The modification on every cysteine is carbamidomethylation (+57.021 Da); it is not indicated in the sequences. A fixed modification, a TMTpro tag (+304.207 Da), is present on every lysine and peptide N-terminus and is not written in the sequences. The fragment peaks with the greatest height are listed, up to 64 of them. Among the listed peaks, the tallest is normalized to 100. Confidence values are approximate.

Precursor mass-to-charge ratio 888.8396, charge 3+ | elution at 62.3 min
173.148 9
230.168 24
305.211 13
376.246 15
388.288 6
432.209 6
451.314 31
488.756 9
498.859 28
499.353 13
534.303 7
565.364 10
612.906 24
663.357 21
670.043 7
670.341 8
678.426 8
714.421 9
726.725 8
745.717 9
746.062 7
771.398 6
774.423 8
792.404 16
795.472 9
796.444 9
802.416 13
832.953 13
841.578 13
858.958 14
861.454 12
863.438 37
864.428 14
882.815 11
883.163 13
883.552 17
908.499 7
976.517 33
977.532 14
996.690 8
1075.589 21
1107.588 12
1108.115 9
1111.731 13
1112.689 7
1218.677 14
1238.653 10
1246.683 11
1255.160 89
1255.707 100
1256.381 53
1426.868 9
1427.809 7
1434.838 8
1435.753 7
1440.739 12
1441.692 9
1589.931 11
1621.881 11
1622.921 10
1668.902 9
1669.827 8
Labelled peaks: 451.31 y1 +K; 996.69 y3 +LK; 498.86 y3²⁺; 1111.73 y4 +D; 612.91 y5²⁺ +I; 1426.87 y7 +SD; 1589.93 y8 +Y; 795.47 y8²⁺; 376.25 b1 +A; 663.36 b4 +GTE; 792.40 b5 +E; 863.44 b6 +A; 976.52 b7 +I; 1075.59 b8 +V; 1238.65 b9 +Y; 1440.74 b11 +SD; 1107.59 b15²⁺; 1108.12 y14-NH3²⁺; 883.16 precursor-NH3³⁺; 305.21 tag ion
Candidate: AGTEEAIVYSDIDLKK, confident, 99%
Monoisotopic mass: 2663.5203 Da; Mass error: -8.8 ppm; Share of listed intensity explained: 35%; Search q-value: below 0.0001; Organism: Homo sapiens; Precursor neutral mass: 2663.497 Da; Stretches of unproven order: G2-E4, S10-D11, L14-K15

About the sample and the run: Organisms in this study: Homo sapiens and Bos taurus. Experimental condition: strain: Expi293; material: cell line tryptic peptides; treatment: Tris quench. The enzyme used for digestion was trypsin. The spectra come from Orbitrap Ascend, and fragmentation was by HCD.